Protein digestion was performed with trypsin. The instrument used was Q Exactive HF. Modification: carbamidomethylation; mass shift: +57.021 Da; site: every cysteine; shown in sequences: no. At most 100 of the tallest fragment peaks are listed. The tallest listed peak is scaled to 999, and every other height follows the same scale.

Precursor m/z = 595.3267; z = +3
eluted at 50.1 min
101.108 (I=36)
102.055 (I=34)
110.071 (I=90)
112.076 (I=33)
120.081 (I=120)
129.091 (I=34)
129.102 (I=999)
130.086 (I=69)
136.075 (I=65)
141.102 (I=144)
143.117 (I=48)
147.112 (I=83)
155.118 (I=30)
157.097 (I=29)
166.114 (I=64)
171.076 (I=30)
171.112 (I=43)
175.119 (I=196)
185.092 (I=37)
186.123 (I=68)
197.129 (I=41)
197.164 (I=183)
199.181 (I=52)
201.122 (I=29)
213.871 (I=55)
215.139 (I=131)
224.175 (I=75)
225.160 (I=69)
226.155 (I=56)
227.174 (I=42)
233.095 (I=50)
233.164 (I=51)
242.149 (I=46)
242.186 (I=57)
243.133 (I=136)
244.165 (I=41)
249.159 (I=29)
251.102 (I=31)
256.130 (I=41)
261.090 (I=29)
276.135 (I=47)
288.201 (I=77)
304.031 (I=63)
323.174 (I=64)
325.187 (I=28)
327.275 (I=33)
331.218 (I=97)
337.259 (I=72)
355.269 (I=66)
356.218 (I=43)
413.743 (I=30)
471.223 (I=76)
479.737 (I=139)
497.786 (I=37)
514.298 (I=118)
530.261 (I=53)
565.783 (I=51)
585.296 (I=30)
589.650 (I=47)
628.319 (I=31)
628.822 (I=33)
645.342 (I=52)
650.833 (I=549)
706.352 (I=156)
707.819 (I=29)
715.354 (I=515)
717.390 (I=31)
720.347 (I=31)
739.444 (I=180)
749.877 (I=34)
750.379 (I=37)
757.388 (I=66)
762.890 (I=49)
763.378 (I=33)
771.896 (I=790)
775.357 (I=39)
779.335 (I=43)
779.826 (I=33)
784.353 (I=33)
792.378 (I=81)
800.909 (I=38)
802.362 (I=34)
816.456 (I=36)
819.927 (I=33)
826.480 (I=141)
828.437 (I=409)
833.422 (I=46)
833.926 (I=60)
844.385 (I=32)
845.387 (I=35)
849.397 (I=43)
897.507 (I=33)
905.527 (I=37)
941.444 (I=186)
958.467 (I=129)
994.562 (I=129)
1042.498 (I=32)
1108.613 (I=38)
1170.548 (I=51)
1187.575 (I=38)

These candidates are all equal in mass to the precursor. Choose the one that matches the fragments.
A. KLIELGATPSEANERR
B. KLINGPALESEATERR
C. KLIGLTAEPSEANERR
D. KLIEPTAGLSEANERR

Candidate A.

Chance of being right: 0.99
Peaks accounted for:
101.108 a1
102.055 immonium E
143.117 internal LG-CO
157.097 internal PS-CO
166.114 y2++
171.112 internal LG
175.119 y1
185.092 internal PS
199.181 internal LI-CO
215.139 internal IE-CO
224.175 b2-H2O
225.160 b2-NH3
227.174 internal LI
242.149 internal LGA
242.186 b2
243.133 internal IE
323.174 y5++
327.275 a3
331.218 y2
337.259 b3-H2O
355.269 b3
356.218 internal LIE
471.223 y8-NH3++
479.737 y8++
530.261 y9++
565.783 y10++
589.650 p-NH3+++
628.319 y5-NH3
645.342 y5
650.833 y12++
706.352 y13-H2O++
715.354 y13++
762.890 y14-H2O++
763.378 y14-NH3++
771.896 y14++
819.927 y15-NH3++
828.437 y15++
844.385 y7-NH3
941.444 y8-NH3
958.467 y8
1042.498 y9-NH3
1170.548 y11-NH3
1187.575 y11